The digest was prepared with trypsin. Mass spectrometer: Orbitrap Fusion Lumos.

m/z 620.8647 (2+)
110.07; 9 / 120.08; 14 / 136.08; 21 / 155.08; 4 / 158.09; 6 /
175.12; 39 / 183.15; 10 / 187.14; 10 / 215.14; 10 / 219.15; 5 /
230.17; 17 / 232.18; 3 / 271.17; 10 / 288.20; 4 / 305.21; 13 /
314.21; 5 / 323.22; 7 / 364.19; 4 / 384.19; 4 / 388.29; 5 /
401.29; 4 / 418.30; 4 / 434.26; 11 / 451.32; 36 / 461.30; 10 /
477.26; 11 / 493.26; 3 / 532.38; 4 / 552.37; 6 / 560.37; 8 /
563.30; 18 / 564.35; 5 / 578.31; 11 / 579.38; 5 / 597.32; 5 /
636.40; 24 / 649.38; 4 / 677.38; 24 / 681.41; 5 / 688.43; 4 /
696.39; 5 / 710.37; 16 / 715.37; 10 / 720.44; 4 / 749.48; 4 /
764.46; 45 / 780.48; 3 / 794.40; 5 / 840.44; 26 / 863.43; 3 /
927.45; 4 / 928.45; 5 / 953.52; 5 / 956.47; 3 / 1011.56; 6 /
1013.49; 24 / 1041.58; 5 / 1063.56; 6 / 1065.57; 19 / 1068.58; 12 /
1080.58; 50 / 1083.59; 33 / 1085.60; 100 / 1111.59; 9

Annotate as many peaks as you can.
175.12: y1 | 288.20: y2 | 401.29: y3 | 564.35: y4 | 764.46: y6 | 477.26: b2 | 578.31: b3 | 677.38: b4 | 840.44: b5 | 953.52: b6 | 158.09: y1-NH3 | 271.17: y2-NH3 | 649.38: a4 | 364.19: internal TVY | 136.08: Imm-Y | 305.21: tag ion

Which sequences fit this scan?
[TMTpro]-GDTVYILR, probability 99%

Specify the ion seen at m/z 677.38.
For m/z 677.38, the assignment is b4: the first 4 residues (GDTV), charge 1+.